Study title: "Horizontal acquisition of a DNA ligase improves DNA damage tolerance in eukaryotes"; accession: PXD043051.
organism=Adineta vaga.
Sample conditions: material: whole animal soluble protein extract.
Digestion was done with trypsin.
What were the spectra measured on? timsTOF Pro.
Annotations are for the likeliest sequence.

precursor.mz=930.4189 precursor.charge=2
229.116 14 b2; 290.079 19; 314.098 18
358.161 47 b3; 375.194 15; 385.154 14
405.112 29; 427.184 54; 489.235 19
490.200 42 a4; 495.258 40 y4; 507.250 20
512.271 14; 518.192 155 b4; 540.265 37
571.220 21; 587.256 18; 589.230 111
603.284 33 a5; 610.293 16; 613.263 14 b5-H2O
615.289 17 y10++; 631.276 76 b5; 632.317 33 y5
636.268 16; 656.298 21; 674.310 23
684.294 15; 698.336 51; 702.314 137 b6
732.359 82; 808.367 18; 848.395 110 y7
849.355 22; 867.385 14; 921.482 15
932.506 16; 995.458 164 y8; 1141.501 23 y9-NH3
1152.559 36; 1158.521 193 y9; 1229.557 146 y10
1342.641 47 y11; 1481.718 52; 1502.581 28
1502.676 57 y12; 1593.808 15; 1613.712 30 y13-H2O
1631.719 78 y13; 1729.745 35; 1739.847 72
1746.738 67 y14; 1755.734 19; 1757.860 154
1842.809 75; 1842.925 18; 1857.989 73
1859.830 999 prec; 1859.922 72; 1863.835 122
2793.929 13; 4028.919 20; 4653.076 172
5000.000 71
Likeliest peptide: IDEC(cam)LAYFDTHNSFK
Probability correct: 99%
Modified residues: carbamidomethylation on C4
Formula: C83H118N20O27S
Theoretical neutral mass: 1858.8196 Da
Mass error: +2.0 ppm
Bonds covered: 10 of 14
Measured neutral mass: 1858.823 Da
Residues the ladder does not order: D9-T10, N12-K15